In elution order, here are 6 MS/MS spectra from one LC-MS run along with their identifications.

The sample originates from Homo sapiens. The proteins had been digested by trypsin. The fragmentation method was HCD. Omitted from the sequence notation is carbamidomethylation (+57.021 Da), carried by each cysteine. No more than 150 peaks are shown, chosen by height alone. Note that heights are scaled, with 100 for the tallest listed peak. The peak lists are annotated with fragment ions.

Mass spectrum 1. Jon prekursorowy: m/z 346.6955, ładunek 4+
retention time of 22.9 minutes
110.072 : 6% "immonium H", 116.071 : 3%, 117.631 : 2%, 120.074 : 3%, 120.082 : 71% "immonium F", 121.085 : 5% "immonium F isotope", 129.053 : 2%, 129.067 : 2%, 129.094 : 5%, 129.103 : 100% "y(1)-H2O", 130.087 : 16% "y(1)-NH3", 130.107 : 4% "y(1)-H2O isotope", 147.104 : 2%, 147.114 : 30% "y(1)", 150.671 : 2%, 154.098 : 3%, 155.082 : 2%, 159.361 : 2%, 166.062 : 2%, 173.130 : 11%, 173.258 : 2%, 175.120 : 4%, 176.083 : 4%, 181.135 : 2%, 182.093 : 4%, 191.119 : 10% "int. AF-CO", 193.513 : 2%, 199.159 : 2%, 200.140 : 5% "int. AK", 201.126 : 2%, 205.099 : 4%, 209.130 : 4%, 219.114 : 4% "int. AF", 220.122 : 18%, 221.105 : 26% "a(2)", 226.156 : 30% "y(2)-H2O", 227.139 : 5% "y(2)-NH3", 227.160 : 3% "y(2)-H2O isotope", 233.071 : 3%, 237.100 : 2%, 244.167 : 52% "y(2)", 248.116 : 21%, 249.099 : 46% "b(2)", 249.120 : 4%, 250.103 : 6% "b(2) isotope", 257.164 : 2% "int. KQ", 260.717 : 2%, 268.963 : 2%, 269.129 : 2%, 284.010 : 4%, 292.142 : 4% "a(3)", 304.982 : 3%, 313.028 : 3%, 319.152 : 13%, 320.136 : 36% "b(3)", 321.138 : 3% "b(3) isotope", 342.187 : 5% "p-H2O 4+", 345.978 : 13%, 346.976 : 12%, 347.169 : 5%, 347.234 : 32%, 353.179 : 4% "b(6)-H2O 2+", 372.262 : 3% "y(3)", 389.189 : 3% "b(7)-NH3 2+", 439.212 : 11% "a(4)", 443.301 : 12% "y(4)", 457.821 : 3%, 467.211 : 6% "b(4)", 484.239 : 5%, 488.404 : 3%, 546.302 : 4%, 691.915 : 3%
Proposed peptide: [Gln->pyro-Glu]-QHAFKQAFAKPK (prob. 0.99)

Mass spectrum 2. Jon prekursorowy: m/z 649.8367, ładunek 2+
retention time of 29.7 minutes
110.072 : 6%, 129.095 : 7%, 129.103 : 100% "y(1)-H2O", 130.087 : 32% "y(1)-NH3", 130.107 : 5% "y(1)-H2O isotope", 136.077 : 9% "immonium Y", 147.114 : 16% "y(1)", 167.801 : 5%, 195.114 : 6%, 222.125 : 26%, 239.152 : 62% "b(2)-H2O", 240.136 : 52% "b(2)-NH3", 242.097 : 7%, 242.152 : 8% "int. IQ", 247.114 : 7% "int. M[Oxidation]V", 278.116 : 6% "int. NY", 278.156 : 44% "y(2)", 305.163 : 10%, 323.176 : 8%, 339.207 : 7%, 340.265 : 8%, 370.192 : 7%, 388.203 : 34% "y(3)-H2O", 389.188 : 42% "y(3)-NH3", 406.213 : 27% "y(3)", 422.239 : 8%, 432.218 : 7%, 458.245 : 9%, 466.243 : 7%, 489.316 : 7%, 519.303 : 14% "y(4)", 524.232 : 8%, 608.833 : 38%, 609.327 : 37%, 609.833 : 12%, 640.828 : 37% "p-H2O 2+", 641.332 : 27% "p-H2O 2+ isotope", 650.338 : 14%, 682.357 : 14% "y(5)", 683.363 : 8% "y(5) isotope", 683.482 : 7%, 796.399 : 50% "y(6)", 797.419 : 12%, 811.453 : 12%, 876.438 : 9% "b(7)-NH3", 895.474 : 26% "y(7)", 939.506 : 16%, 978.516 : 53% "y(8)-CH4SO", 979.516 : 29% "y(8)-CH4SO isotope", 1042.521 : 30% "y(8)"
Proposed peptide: QKM[Oxidation]VNYIQMK (prob. 0.99)

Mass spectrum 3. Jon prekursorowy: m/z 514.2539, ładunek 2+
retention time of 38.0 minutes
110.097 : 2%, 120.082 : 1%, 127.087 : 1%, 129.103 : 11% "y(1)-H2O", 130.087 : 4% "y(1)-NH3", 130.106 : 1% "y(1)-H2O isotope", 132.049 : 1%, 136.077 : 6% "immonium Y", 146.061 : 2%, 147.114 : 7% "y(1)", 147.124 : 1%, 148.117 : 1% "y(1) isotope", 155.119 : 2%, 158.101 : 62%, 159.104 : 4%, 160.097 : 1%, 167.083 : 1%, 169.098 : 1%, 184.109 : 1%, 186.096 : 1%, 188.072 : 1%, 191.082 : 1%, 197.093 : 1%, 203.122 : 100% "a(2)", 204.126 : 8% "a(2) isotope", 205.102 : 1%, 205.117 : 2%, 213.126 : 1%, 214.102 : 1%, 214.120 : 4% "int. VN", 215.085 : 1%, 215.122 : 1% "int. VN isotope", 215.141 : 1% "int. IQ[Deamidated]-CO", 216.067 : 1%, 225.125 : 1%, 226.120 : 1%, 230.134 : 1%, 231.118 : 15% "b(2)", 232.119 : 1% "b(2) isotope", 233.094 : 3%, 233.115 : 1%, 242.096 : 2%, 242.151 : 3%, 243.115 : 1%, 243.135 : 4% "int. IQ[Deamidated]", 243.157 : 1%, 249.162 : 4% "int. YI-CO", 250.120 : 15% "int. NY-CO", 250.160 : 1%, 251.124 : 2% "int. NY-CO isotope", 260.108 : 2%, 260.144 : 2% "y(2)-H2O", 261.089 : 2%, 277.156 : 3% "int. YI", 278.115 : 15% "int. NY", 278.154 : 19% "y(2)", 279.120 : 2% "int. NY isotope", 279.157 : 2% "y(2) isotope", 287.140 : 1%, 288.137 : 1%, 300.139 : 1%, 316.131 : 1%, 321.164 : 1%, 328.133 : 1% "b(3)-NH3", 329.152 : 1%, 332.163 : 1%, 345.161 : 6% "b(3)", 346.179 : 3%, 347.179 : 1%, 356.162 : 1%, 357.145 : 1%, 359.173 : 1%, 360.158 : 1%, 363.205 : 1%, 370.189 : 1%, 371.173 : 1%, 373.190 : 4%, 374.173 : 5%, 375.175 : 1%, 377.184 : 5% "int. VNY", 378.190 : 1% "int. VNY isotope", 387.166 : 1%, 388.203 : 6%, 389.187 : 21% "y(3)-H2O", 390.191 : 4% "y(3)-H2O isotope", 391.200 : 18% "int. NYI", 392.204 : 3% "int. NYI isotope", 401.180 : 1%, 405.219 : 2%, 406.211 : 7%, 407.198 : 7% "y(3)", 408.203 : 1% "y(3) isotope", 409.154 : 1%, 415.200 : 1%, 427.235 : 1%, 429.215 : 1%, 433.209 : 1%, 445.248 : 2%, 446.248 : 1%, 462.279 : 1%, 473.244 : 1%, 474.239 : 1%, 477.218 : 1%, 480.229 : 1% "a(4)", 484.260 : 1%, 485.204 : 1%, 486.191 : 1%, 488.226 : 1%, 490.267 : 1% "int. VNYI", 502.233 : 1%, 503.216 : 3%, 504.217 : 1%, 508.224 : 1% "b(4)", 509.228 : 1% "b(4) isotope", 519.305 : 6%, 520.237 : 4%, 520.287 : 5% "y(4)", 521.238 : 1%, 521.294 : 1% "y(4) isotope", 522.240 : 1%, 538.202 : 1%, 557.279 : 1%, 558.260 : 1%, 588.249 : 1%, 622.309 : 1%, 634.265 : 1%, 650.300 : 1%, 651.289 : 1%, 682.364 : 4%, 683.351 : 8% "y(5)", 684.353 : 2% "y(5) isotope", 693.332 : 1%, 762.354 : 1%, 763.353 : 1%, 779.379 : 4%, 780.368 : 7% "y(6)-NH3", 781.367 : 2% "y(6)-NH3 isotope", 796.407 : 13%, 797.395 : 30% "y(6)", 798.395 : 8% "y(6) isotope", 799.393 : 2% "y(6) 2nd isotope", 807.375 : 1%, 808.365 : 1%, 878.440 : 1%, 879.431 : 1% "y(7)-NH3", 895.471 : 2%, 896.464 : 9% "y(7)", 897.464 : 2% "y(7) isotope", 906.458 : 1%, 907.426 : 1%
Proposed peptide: MVNYIQ[Deamidated]MK (prob. 0.95); or MVN[Deamidated]YIQMK (prob. 0.05)
The doubt is over which residue is modified.

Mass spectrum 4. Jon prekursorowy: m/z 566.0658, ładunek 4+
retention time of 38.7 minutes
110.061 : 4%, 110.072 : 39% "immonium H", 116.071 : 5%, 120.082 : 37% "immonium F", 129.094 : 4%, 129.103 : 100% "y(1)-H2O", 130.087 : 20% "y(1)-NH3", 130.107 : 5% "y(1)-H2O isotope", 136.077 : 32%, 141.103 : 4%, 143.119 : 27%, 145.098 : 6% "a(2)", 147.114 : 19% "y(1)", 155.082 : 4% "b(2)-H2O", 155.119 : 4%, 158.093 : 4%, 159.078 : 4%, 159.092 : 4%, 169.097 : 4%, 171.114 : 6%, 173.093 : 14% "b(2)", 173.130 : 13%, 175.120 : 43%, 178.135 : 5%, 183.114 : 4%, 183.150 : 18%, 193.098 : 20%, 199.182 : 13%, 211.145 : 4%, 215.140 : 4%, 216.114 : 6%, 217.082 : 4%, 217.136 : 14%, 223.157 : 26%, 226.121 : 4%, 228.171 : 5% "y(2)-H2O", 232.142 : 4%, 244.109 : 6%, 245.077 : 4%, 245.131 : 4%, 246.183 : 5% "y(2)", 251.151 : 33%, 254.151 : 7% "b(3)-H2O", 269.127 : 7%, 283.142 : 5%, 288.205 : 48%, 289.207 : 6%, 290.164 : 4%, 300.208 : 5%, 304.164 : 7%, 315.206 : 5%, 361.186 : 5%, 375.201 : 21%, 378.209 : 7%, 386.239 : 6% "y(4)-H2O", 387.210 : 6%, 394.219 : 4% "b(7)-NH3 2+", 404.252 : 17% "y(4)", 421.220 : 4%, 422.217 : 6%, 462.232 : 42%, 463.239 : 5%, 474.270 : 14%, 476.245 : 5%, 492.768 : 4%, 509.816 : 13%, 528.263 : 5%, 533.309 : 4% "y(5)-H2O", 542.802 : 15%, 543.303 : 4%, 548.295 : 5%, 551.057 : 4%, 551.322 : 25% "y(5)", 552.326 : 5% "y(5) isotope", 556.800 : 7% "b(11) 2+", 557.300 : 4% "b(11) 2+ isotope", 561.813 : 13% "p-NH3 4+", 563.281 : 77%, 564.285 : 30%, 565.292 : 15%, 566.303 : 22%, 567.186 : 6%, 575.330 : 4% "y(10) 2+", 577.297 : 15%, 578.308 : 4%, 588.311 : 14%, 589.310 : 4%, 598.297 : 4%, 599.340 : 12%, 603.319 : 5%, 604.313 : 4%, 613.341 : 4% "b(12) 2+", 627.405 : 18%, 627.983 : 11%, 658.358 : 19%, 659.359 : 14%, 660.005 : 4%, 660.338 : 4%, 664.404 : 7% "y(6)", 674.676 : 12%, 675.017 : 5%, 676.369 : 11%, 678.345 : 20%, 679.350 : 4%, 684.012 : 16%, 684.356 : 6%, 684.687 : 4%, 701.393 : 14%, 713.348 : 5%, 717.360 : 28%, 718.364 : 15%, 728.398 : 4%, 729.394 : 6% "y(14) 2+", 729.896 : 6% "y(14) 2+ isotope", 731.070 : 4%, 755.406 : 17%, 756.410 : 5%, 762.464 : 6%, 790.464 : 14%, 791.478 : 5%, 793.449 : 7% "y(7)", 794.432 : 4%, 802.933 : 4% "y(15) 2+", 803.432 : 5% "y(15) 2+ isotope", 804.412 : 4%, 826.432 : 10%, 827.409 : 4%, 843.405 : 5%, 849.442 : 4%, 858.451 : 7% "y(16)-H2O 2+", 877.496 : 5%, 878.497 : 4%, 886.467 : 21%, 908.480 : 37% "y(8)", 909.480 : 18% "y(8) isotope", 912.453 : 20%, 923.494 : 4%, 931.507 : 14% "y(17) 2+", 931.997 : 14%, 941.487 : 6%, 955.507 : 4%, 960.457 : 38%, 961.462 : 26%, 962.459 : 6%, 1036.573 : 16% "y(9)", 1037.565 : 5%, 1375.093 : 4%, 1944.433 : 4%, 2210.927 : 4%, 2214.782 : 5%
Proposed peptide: ATVKKEFGGGHIKDELFGTVK (prob. 0.99)

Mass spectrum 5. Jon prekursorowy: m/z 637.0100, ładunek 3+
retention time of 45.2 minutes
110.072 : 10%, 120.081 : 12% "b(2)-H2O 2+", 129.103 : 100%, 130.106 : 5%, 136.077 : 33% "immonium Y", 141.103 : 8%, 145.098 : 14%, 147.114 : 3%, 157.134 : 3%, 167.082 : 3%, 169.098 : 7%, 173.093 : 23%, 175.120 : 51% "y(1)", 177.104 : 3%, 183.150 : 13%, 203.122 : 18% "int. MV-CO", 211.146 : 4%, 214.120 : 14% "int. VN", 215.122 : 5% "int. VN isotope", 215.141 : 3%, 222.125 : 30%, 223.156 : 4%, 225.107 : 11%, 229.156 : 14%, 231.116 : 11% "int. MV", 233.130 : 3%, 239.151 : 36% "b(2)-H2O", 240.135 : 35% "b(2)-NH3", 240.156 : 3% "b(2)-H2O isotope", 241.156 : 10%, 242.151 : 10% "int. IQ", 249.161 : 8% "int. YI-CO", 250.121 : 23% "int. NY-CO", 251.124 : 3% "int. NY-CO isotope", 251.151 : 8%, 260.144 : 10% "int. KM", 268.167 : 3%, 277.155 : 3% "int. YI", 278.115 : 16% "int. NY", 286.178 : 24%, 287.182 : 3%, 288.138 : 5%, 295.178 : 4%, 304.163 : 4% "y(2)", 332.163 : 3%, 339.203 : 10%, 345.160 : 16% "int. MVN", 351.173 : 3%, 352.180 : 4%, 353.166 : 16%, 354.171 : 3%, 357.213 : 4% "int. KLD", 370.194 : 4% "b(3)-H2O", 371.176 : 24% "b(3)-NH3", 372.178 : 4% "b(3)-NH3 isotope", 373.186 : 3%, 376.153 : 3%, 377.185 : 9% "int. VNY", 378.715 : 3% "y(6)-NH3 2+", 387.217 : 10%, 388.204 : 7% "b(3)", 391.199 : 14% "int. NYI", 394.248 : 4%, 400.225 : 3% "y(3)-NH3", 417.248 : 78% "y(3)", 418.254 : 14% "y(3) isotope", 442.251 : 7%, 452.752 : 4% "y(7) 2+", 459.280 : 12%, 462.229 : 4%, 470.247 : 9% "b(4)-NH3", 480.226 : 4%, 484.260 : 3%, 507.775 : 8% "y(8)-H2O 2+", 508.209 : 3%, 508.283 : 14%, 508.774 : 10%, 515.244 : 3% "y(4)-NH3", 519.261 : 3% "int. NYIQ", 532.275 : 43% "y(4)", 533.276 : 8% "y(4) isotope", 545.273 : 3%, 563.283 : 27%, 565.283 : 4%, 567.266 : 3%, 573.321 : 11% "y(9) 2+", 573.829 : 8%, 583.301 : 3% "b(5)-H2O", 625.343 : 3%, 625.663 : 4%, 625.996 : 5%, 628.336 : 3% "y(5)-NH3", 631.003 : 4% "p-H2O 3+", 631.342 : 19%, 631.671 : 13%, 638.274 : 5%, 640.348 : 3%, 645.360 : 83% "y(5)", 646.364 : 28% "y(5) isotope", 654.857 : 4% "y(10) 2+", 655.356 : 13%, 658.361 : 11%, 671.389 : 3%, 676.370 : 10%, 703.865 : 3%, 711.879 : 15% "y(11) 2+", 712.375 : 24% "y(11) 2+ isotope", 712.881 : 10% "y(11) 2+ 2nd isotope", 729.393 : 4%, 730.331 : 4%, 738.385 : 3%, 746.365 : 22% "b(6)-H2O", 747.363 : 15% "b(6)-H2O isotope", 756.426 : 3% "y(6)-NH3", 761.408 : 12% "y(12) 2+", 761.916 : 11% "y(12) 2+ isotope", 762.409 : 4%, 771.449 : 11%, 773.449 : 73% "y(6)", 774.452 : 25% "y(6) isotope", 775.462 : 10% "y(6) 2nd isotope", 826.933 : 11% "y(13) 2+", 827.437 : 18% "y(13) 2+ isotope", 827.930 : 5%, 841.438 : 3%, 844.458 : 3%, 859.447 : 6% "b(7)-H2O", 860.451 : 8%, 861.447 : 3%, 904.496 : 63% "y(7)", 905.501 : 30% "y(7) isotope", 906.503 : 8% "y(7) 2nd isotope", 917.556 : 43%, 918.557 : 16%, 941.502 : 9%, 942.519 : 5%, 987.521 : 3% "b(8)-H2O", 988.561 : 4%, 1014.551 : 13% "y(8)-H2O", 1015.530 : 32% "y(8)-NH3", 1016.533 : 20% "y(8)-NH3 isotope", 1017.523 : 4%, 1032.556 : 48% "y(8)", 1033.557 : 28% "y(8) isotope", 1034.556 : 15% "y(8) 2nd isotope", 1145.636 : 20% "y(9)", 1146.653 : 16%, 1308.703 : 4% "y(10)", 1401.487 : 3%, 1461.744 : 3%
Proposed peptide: QKMVNYIQMKLDLER (prob. 0.99)

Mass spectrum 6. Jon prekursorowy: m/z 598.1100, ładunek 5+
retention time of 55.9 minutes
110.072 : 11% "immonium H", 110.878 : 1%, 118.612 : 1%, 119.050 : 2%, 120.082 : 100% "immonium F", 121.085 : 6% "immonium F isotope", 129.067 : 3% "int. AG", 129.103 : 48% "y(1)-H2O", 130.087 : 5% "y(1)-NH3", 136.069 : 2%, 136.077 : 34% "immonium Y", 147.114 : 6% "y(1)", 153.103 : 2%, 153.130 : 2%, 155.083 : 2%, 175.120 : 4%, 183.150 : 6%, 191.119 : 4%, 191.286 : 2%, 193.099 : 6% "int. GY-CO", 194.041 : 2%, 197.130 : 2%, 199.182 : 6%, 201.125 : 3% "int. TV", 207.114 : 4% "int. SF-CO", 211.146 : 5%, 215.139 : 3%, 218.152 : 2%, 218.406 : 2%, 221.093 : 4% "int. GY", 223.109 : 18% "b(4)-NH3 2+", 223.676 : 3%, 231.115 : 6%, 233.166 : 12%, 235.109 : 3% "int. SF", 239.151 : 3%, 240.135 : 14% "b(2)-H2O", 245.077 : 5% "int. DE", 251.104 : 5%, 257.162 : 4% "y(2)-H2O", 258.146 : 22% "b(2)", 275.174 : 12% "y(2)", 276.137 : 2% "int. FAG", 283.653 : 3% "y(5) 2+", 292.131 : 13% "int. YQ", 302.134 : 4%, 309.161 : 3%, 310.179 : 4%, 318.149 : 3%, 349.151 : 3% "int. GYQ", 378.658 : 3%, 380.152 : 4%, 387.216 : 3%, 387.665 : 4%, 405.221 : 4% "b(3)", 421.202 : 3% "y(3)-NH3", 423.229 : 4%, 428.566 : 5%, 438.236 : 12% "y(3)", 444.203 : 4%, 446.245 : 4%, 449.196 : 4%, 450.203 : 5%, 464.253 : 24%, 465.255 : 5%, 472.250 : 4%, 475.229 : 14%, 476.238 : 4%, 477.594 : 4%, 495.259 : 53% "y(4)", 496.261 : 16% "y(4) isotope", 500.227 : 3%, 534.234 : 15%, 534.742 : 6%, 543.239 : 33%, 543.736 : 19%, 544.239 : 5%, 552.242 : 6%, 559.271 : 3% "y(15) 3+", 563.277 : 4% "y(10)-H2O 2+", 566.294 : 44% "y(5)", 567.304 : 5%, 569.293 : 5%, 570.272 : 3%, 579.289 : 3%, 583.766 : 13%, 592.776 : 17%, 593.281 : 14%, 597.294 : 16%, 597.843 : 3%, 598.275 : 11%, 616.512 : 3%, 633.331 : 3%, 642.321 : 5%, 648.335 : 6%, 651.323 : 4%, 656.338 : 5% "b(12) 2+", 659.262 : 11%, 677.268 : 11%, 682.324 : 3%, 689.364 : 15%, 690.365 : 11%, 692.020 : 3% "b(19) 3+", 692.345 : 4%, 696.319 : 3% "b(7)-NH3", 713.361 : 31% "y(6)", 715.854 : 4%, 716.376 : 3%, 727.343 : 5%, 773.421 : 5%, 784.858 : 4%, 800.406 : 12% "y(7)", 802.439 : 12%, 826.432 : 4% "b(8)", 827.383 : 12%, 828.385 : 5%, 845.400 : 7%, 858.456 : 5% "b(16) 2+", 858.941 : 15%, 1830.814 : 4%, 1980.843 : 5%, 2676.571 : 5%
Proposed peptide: KEFGGGHIKDELFGTVKDDLSFAGYQK (prob. 0.99)